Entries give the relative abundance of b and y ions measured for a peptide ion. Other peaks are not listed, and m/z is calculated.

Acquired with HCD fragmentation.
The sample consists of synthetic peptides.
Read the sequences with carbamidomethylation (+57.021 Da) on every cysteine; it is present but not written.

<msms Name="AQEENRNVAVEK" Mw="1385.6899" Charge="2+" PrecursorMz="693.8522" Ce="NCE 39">
<m_z>147.113 200.103 276.155 329.146 364.670 375.224 421.691 446.261 458.188 465.262 471.225 506.744 529.783 545.329 572.231 594.304 658.334 659.372 728.332 815.473 842.375 929.516 941.444 1012.481 1058.559 1111.549 1187.601 1240.592</m_z>
<abundance>896 729 666 141 20 273 345 212 40 28 292 58 22 33 18 26 25 25 207 25 594 117 318 1000 124 345 245 225</abundance>
<assignment>"y1" "b2" "y2" "b3" "b6^2" "y3" "b7^2" "y4" "b4" "y8^2" "b8^2" "b9^2" "y9^2" "y5" "b5" "y10^2" "y11^2" "y6" "b6" "y7" "b7" "y8" "b8" "b9" "y9" "b10" "y10" "b11"</assignment>
</msms>

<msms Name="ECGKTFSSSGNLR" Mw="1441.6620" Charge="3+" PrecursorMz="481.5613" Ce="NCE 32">
<m_z>175.119 273.653 288.203 290.081 317.169 402.246 459.267 546.299 548.791 576.245 577.302 633.331 657.317 720.363 867.432 968.480</m_z>
<abundance>169 52 76 36 32 137 815 1000 36 27 109 866 93 549 179 215</abundance>
<assignment>"y1" "y5^2" "y2" "b2" "y6^2" "y3" "y4" "y5" "y10^2" "b5" "y11^2" "y6" "y12^2" "y7" "y8" "y9"</assignment>
</msms>

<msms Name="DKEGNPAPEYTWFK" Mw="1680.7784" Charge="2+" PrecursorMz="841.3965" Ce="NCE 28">
<m_z>147.113 244.129 294.181 373.172 430.193 480.261 544.236 569.782 581.308 601.770 641.289 694.810 712.326 744.372 768.344 783.883 809.379 873.414 938.421 970.467 1041.504 1101.485 1138.557 1202.532 1252.600 1309.621 1388.612 1438.664</m_z>
<abundance>126 173 206 205 146 125 384 24 117 20 58 19 223 93 26 165 30 27 38 529 84 35 1000 62 55 149 37 78</abundance>
<assignment>"y1" "b2" "y2" "b3" "b4" "y3" "b5" "y9^2" "y4" "b11^2" "b6" "b12^2" "b7" "y5" "b13^2" "y13^2" "b8" "y6" "b9" "y7" "y8" "b10" "y9" "b11" "y10" "y11" "b12" "y12"</assignment>
</msms>

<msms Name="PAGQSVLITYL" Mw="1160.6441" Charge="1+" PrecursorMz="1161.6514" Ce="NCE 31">
<m_z>169.097 226.119 354.177 441.209 540.278 653.362 766.446 867.493</m_z>
<abundance>89 167 1000 352 447 740 245 96</abundance>
<assignment>"b2" "b3" "b4" "b5" "b6" "b7" "b8" "b9"</assignment>
</msms>

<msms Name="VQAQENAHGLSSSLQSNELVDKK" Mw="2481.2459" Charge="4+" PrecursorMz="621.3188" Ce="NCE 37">
<m_z>147.113 228.134 275.208 299.171 390.235 466.756 468.220 489.303 524.762 530.785 568.278 602.387 674.359 717.875 731.430 741.353 802.928 845.473 871.458 932.505 1028.519 1060.563 1173.647 1347.711</m_z>
<abundance>318 1000 848 126 515 44 45 386 46 54 30 334 33 61 192 43 30 273 83 739 59 250 39 31</abundance>
<assignment>"y1" "b2" "y2" "b3" "y3" "y8^2" "b9^2" "y4" "b10^2" "y9^2" "b11^2" "y5" "y12^2" "y13^2" "y6" "b7" "y15^2" "y7" "y16^2" "y8" "y19^2" "y9" "y10" "y12"</assignment>
</msms>

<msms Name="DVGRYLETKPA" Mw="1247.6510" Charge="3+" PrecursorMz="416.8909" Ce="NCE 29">
<m_z>187.108 208.629 214.616 215.103 273.150 296.148 315.203 329.692 352.690 411.224 416.250 428.225 489.274 517.785 545.293 567.319 591.289 658.377 704.373 821.440 833.415</m_z>
<abundance>1000 2 1 49 2 2 17 10 3 1 34 11 4 376 30 8 17 4 8 1 2</abundance>
<assignment>"y2" "y4^2" "b4^2" "b2" "y5^2" "b5^2" "y3" "y6^2" "b6^2" "y7^2" "y4" "b4" "y8^2" "y9^2" "y5" "y10^2" "b5" "y6" "b6" "y7" "b7"</assignment>
</msms>

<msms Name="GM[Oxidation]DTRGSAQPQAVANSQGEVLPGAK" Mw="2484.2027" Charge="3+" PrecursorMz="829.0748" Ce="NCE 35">
<m_z>147.113 218.150 275.171 372.224 485.308 509.225 573.254 584.377 608.772 658.307 713.419 770.441 898.499 920.389 985.531 1099.574 1170.611 1216.537</m_z>
<abundance>61 53 68 1000 148 53 250 91 315 53 51 232 70 169 92 134 118 118</abundance>
<assignment>"y1" "y2" "y3" "y4" "y5" "b10^2" "b11^2" "y6" "b12^2" "b13^2" "y7" "y8" "y9" "b9" "y10" "y11" "y12" "b12"</assignment>
</msms>

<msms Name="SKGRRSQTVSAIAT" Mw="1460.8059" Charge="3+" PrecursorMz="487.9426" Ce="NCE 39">
<m_z>120.066 191.103 216.134 336.699 400.728 451.252 500.786 544.302 579.821 585.358 636.363 671.881 672.390 1087.597 1158.634</m_z>
<abundance>594 172 16 12 15 46 66 505 1000 7 284 51 43 8 37</abundance>
<assignment>"y1" "y2" "b2" "b6^2" "b7^2" "b8^2" "b9^2" "b10^2" "b11^2" "b5" "b12^2" "b13^2" "b6" "b10" "b11"</assignment>
</msms>

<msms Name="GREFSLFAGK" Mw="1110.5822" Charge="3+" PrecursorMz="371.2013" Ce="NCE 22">
<m_z>147.113 204.134 211.624 275.171 289.140 422.240 490.241 535.324 577.273 690.357</m_z>
<abundance>77 373 264 576 85 1000 88 250 712 374</abundance>
<assignment>"y1" "y2" "y4^2" "y3" "b5^2" "y4" "b4" "y5" "b5" "b6"</assignment>
</msms>